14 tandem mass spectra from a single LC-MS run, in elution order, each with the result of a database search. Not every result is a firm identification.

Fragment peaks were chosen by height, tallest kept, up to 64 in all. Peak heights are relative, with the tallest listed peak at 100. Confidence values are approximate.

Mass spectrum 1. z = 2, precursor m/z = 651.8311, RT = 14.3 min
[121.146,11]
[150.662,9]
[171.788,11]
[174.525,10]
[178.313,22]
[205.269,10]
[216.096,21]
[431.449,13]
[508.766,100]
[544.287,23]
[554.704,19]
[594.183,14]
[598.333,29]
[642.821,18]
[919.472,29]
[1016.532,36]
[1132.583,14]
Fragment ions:
y(9)++ 508.766
y(9)+ 1016.532
y(8)+ 919.472
y(5)+ 598.333
y(10)++ 544.287
b(2)+ 216.096
p-H2O++ 642.821
First choice: TNAPPSHPQPTR
Conf.: fairly confident
Precursor mass error: +0.0 ppm; Intensity explained: 66%; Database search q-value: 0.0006; Protein match: BHLH domain-containing protein (FGENESH: predicted gene_5.282, A0A0K3CI37); Location: 468-479; Neutral mass: 1301.648 Da

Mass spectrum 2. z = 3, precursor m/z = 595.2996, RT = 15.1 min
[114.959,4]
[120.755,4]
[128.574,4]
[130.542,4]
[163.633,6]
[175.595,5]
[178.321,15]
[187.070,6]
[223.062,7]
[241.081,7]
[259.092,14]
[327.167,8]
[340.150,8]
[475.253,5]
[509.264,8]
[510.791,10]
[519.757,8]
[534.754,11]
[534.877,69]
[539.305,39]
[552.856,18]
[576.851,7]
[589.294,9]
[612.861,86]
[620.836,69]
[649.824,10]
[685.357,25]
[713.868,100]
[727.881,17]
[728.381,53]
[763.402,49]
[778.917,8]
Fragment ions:
y(14)++ 713.868
y(12)++ 620.836
y(15)++ 763.402
y(11)++ 539.305
y(13)++ 685.357
b(2)+ 259.092
y(10)++ 510.791
p-H2O+++ 589.294
b(3)-H2O+ 340.150
b(2)-H2O+ 241.081
int. GE 187.070
First choice: EEVGEYGGAARPAGHRK
Conf.: fairly confident
Precursor mass error: +0.5 ppm; Intensity explained: 48%; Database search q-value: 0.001; Neutral mass: 1782.877 Da

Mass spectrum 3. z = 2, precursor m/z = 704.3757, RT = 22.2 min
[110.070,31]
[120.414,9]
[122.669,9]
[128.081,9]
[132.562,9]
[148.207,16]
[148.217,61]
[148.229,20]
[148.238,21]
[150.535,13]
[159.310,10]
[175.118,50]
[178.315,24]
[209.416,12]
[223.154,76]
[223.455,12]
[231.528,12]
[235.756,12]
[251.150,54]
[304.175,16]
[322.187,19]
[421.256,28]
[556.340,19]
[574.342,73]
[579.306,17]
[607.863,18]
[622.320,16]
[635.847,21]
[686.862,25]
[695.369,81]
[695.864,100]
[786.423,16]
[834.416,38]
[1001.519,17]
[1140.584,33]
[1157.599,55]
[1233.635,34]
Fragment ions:
p-NH3++ 695.864
p-H2O++ 695.369
a(2)+ 223.154
y(5)+ 574.342
y(11)+ 1157.599
b(2)+ 251.150
y(1)+ 175.118
b(8)+ 834.416
b(12)+ 1233.635
y(11)-NH3+ 1140.584
immonium H 110.070
b(4)+ 421.256
y(12)++ 635.847
b(3)+ 322.187
y(11)++ 579.306
y(7)+ 786.423
b(3)-H2O+ 304.175
First choice: HIAVSNPDVSGRR
Conf.: confident
Precursor mass error: -0.7 ppm; Intensity explained: 68%; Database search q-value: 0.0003; Neutral mass: 1406.737 Da

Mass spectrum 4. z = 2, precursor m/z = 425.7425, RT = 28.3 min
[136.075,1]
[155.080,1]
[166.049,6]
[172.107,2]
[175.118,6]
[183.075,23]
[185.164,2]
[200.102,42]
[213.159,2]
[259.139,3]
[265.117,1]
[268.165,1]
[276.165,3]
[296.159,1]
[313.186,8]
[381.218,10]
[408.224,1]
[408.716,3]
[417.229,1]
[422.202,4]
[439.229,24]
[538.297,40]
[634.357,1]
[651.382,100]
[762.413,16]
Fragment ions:
y(5)+ 651.382
b(2)+ 200.102
y(4)+ 538.297
y(3)+ 439.229
b(2)-NH3+ 183.075
y(6)-NH3+ 762.413
y(6)-H2O++ 381.218
b(3)+ 313.186
y(1)+ 175.118
y(3)-NH3+ 422.202
y(2)+ 276.165
y(2)-NH3+ 259.139
int. LV-CO 185.164
a(2)+ 172.107
int. LV 213.159
immonium Y 136.075
y(5)-NH3+ 634.357
b(3)-NH3+ 296.159
int. YT 265.117
p-NH3++ 417.229
First choice: AQLVYTR
Conf.: confident
Precursor mass error: -0.5 ppm; Intensity explained: 96%; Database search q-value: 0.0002; Neutral mass: 849.470 Da

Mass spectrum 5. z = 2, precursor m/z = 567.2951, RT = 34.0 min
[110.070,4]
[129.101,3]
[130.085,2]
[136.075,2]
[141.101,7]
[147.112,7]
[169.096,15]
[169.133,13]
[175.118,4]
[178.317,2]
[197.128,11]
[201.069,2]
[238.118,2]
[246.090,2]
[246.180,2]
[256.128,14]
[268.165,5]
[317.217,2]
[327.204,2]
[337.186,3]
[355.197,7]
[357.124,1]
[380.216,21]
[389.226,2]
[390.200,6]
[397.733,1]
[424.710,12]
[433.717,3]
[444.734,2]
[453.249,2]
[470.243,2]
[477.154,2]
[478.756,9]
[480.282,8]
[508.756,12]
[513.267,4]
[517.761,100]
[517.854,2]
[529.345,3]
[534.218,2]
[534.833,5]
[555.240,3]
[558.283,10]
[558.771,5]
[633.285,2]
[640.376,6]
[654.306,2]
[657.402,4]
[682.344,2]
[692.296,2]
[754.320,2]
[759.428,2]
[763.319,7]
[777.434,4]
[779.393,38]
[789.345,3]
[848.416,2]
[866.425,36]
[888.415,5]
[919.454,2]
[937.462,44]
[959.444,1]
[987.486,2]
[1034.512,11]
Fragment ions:
y(10)++ 517.761
y(9)+ 937.462
y(7)+ 779.393
y(8)+ 866.425
int. PA 169.096
int. PAS 256.128
a(2)+ 169.133
y(10)-H2O++ 508.756
y(8)-H2O++ 424.710
y(10)+ 1034.512
b(2)+ 197.128
p-H2O++ 558.283
y(4)+ 480.282
b(4)+ 355.197
y(1)+ 147.112
int. PA-CO 141.101
y(7)++ 390.200
b(3)+ 268.165
b(9)+ 888.415
b(4)-H2O+ 337.186
y(8)++ 433.717
int. PASPSD 555.240
y(1)-H2O+ 129.101
b(7)+ 654.306
y(2)+ 246.180
int. PSDYA 534.218
y(9)-H2O+ 919.454
immonium Y 136.075
y(1)-NH3+ 130.085
int. PSDYAV 633.285
y(3)+ 317.217
y(6)+ 682.344
a(4)+ 327.204
b(10)+ 987.486
y(8)-H2O+ 848.416
int. PAS-H2O 238.118
First choice: VPASPSDYAVK
Conf.: confident
Precursor mass error: -0.7 ppm; Intensity explained: 79%; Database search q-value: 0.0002; Neutral mass: 1132.576 Da

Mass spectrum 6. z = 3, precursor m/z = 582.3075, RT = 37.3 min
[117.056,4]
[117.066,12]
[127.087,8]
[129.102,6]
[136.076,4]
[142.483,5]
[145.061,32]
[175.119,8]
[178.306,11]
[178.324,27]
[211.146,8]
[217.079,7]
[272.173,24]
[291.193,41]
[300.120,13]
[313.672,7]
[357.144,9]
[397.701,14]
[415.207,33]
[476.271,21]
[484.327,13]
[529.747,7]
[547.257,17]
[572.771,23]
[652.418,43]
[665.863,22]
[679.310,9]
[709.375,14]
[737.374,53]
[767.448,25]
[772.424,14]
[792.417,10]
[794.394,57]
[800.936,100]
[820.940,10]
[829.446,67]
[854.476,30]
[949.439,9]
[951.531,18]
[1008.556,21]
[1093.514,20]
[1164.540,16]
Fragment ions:
y(16)++ 800.936
y(17)++ 829.446
b(9)+ 794.394
b(8)+ 737.374
y(6)+ 652.418
y(5)++ 291.193
b(5)+ 415.207
b(2)+ 145.061
y(8)+ 854.476
y(7)+ 767.448
y(2)+ 272.173
y(13)++ 665.863
y(10)+ 1008.556
y(9)++ 476.271
b(12)+ 1093.514
y(9)+ 951.531
b(12)++ 547.257
b(13)+ 1164.540
a(8)+ 709.375
y(15)++ 772.424
b(9)++ 397.701
y(4)+ 484.327
int. PSD 300.120
a(2)+ 117.066
y(17)-NH3++ 820.940
y(16)-NH3++ 792.417
int. GPSD 357.144
int. PL 211.146
y(1)+ 175.119
First choice: SGGGRPPQGPSDAPLVPR
Conf.: confident
Precursor mass error: -0.5 ppm; Intensity explained: 86%; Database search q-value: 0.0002; Neutral mass: 1743.901 Da

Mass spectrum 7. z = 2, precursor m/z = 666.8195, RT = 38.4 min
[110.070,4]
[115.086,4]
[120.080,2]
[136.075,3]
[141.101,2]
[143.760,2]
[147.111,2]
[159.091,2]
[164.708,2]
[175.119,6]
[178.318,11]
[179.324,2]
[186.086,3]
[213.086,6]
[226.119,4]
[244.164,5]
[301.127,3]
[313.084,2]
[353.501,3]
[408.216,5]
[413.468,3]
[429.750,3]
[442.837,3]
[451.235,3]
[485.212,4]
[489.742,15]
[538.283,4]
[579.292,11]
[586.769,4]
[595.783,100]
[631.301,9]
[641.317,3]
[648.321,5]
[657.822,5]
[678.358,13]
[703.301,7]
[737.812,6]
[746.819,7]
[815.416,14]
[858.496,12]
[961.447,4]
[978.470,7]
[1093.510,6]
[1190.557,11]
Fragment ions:
y(9)++ 595.783
y(7)++ 489.742
y(6)+ 815.416
y(5)+ 678.358
y(9)+ 1190.557
y(4)+ 579.292
y(10)++ 631.301
y(7)+ 978.470
int. PD 213.086
y(8)+ 1093.510
y(1)+ 175.119
y(6)++ 408.216
p-H2O++ 657.822
a(2)+ 115.086
y(7)-NH3+ 961.447
immonium H 110.070
y(3)+ 451.235
immonium Y 136.075
int. YH 301.127
immonium F 120.080
First choice: AAPDYHVQFER
Conf.: confident
Precursor mass error: -1.1 ppm; Intensity explained: 69%; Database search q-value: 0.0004; Neutral mass: 1331.624 Da

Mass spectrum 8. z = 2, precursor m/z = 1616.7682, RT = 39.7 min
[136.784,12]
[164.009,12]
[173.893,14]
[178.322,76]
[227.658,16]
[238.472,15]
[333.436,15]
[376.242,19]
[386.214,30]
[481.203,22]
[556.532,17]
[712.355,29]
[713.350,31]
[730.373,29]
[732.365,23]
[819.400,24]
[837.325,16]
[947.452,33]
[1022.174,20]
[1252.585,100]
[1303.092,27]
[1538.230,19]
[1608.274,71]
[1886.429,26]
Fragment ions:
p-NH3++ 1608.274
y(10)+ 947.452
b(8)-NH3+ 713.350
y(3)+ 386.214
b(8)-H2O+ 712.355
b(8)+ 730.373
y(8)+ 819.400
y(7)+ 732.365
First choice: QASGATITPSTAGPSAATGGPASTSSAGASGTSTPNR
Conf.: tentative
Neutral mass: 3231.522 Da

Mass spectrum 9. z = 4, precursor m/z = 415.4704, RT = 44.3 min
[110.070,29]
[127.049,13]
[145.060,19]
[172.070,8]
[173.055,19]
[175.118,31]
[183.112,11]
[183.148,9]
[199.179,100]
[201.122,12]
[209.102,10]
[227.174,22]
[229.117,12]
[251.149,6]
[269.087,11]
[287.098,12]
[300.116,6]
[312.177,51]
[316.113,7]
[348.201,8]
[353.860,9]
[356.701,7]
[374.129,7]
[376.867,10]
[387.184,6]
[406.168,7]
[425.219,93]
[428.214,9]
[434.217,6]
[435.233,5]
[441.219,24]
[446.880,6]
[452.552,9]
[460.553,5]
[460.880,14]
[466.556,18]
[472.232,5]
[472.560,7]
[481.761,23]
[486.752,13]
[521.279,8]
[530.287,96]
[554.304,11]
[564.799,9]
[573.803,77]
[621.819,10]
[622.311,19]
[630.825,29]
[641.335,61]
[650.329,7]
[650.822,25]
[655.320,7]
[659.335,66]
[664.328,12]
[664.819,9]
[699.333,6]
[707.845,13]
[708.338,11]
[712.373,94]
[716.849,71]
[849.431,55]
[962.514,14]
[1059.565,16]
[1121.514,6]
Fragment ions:
a(2)+ 199.179
y(9)++ 530.287
y(6)+ 712.373
y(7)++ 425.219
y(10)++ 573.803
y(13)++ 716.849
y(12)++ 659.335
y(5)+ 641.335
y(7)+ 849.431
y(2)+ 312.177
y(1)+ 175.118
immonium H 110.070
y(11)++ 630.825
y(12)-NH3++ 650.822
y(3)+ 441.219
y(8)++ 481.761
b(2)+ 227.174
int. DG 173.055
y(11)-NH3++ 622.311
int. DG-CO 145.060
y(9)+ 1059.565
y(8)+ 962.514
y(13)-H2O++ 707.845
int. SL 201.122
int. LD 229.117
int. DGN 287.098
y(13)-NH3++ 708.338
y(4)+ 554.304
int. SL-H2O 183.112
y(11)-H2O++ 621.819
int. HA 209.102
y(10)-H2O++ 564.799
y(9)+++ 353.860
int. GN 172.070
int. PLH 348.201
y(9)-H2O++ 521.279
int. DGNS 374.129
y(12)-H2O++ 650.329
int. LH 251.149
int. SPLH 435.233
First choice: LLDGNSPLHASLEHR
Conf.: confident
Precursor mass error: -0.7 ppm; Intensity explained: 85%; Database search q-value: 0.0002; Protein match: BY PROTMAP: gi|472582279|gb|EMS19971.1| 8-amino-7-oxononanoate synthase [Rhodosporidium toruloides NP11] gi|647400184|emb|CDR45444.1| RHTO0S11e00276g1_1 [Rhodosporidium toruloides] (FGENESH: predicted gene_3.8, A0A0K3CES2); Location: 74-88; Neutral mass: 1657.852 Da

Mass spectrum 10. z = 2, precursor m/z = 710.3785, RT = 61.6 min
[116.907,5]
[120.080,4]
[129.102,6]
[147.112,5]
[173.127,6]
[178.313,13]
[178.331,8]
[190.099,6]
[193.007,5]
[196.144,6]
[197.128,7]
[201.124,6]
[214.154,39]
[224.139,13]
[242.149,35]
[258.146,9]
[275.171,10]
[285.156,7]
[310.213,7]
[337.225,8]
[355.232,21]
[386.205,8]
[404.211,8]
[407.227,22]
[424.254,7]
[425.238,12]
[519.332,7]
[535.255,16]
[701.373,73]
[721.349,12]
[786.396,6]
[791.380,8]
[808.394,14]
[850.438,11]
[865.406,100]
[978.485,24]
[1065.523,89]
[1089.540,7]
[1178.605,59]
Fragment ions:
y(8)+ 865.406
y(10)+ 1065.523
p-H2O++ 701.373
y(11)+ 1178.605
a(2)+ 214.154
b(2)+ 242.149
y(9)+ 978.485
b(3)+ 355.232
y(4)+ 535.255
y(7)+ 808.394
b(2)-H2O+ 224.139
b(4)-NH3+ 425.238
y(6)+ 721.349
y(2)+ 275.171
y(2)-NH3+ 258.146
y(3)-H2O+ 386.205
b(3)-H2O+ 337.225
y(3)+ 404.211
b(4)-H2O+ 424.254
int. IS-CO 173.127
y(1)-H2O+ 129.102
int. IS 201.124
y(1)+ 147.112
First choice: QLISLGSSVMEQK
Conf.: confident
Precursor mass error: -1.0 ppm; Intensity explained: 82%; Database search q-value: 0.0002; Protein match: Ataxin-10 homolog (FGENESH: predicted gene_1.406, A0A0K3C7T0); Location: 307-319; Neutral mass: 1418.742 Da

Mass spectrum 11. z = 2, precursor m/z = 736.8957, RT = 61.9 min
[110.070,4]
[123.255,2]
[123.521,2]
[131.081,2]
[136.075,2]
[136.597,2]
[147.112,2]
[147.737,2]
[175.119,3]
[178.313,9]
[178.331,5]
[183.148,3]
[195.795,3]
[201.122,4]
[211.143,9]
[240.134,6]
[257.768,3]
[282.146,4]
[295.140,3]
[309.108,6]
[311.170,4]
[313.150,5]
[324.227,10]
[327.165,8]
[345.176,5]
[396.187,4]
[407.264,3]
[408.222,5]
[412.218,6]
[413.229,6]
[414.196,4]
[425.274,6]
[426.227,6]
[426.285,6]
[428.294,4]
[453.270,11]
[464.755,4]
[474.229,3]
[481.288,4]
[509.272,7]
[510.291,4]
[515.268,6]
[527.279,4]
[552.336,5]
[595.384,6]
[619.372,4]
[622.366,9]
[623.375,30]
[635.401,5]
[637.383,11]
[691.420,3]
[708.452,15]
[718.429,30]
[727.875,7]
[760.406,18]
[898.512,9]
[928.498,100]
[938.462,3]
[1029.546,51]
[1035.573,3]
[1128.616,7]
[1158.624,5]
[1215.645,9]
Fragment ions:
y(10)+ 928.498
y(11)+ 1029.546
y(8)+ 760.406
y(13)+ 1215.645
b(4)-H2O+ 327.165
y(12)+ 1128.616
b(3)-H2O+ 240.134
b(4)+ 345.176
b(6)-H2O+ 527.279
int. SI 201.122
y(10)++ 464.755
y(1)+ 175.119
First choice: GSISVTPAPGGGGLFR
Conf.: fairly confident
Precursor mass error: -1.0 ppm; Intensity explained: 41%; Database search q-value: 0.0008; Protein match: BY PROTMAP: gi|647401223|emb|CDR47307.1| RHTO0S14e02014g1_1 [Rhodosporidium toruloides] (FGENESH: predicted gene_2.583, A0A0K3C9H4); Location: 287-302; Neutral mass: 1471.777 Da

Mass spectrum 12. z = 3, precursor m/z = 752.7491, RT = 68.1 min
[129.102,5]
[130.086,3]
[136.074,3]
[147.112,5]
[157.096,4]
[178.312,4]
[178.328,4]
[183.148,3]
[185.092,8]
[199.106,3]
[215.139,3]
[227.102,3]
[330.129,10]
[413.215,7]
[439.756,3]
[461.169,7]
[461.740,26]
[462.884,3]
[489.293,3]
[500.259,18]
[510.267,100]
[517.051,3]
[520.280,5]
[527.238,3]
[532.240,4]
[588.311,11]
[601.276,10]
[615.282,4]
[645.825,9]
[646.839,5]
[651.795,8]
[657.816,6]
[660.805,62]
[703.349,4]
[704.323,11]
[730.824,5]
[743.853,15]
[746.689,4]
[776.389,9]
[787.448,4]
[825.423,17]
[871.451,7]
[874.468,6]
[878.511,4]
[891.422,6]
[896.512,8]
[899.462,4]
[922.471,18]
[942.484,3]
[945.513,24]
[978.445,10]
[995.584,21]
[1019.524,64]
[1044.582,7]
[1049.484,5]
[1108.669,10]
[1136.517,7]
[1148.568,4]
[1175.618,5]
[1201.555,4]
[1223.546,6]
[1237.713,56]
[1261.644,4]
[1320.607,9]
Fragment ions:
y(10)++ 510.267
y(10)+ 1019.524
b(12)+ 1237.713
y(9)++ 461.740
b(10)+ 995.584
y(5)+ 500.259
y(9)+ 922.471
y(8)+ 825.423
b(11)+ 1108.669
b(9)+ 896.512
y(8)++ 413.215
y(11)+ 1148.568
y(12)+ 1261.644
b(9)-H2O+ 878.511
y(6)+ 615.282
b(9)-H2O++ 439.756
int. EP 227.102
int. IT 215.139
b(10)-H2O++ 489.293
int. EP-CO 199.106
First choice: KPITLANGTVLEPPPLDPNGGR
Conf.: fairly confident
Precursor mass error: -0.8 ppm; Intensity explained: 53%; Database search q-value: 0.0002; Protein match: Beta-lactamase-like protein (FGENESH: predicted gene_2.3, A0A0K3C7Z1); Location: 247-268; Neutral mass: 2255.225 Da

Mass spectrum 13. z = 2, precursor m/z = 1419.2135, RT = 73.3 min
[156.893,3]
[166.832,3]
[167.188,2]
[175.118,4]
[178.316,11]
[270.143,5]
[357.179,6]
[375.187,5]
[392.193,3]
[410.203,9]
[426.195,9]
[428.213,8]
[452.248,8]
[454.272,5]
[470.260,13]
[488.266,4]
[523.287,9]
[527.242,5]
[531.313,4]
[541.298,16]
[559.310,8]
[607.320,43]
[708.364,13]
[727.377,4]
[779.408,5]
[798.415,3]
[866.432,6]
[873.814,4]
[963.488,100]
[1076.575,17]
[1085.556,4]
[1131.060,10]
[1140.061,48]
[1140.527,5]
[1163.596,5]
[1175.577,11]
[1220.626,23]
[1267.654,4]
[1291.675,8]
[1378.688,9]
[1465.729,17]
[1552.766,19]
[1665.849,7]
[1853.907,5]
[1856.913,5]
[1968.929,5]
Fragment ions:
y(9)+ 963.488
y(24)++ 1140.061
y(5)+ 607.320
y(12)+ 1220.626
y(16)+ 1552.766
y(10)+ 1076.575
y(15)+ 1465.729
b(6)-H2O+ 541.298
b(5)-H2O+ 470.260
y(6)+ 708.364
y(25)++ 1175.577
y(24)-H2O++ 1131.060
y(14)+ 1378.688
int. PAAAD 426.195
b(6)+ 559.310
y(13)+ 1291.675
y(17)+ 1665.849
b(4)-H2O+ 357.179
y(8)+ 866.432
y(19)+ 1853.907
b(3)-H2O+ 270.143
y(20)+ 1968.929
y(7)+ 779.408
int. PAAADT 527.242
y(11)+ 1163.596
b(4)+ 375.187
b(21)-H2O+ 1856.913
b(12)+ 1085.556
b(5)+ 488.266
b(14)-H2O+ 1267.654
a(6)+ 531.313
y(1)+ 175.118
First choice: SSISLAPAAADTSLSSSAGSLPSATPSTFR
Conf.: confident
Precursor mass error: +1.2 ppm; Intensity explained: 85%; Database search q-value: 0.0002; Protein match: P-loop containing nucleoside triphosphate hydrolase protein (FGENESH: predicted gene_2.371, A0A0K3CDV6); Location: 981-1010; Neutral mass: 2836.412 Da

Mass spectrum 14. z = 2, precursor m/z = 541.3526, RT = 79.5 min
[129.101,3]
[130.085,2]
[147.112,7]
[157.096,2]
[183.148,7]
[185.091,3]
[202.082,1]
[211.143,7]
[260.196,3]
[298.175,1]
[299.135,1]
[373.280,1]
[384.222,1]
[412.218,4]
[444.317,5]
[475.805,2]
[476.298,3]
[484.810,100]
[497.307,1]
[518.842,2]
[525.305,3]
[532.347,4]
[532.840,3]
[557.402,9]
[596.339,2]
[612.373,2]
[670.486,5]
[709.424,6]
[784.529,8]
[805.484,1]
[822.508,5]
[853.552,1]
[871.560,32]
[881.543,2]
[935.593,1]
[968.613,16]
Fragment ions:
y(9)++ 484.810
y(8)+ 871.560
y(9)+ 968.613
y(5)+ 557.402
y(7)+ 784.529
a(2)+ 183.148
b(2)+ 211.143
y(1)+ 147.112
b(7)+ 709.424
b(8)+ 822.508
y(6)+ 670.486
y(4)+ 444.317
b(4)+ 412.218
p-H2O++ 532.347
y(2)+ 260.196
p-NH3++ 532.840
int. PS 185.091
b(5)+ 525.305
y(9)-NH3++ 476.298
y(1)-H2O+ 129.101
y(1)-NH3+ 130.085
int. PSNIIA 596.339
y(9)-H2O++ 475.805
int. PS-CO 157.096
y(3)+ 373.280
int. PSN 299.135
b(3)+ 298.175
a(4)+ 384.222
y(8)-H2O+ 853.552
b(8)-NH3+ 805.484
a(5)+ 497.307
int. SN 202.082
b(9)+ 935.593
First choice: LPSNIIALIK
Conf.: confident
Precursor mass error: -0.0 ppm; Intensity explained: 98%; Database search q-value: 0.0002; Neutral mass: 1080.691 Da

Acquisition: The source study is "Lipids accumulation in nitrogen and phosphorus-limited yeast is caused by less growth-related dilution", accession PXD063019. Organisms in this study: Yarrowia lipolytica and Rhodotorula toruloides. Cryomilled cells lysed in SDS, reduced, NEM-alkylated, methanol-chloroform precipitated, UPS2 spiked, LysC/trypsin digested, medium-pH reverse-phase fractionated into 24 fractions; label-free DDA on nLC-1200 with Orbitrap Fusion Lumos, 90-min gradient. Sample conditions: strain: IFO0880; material: cells; method: label-free data-dependent acquisition, Orbitrap Fusion Lumos. Protease: trypsin. Fragmentation | HCD.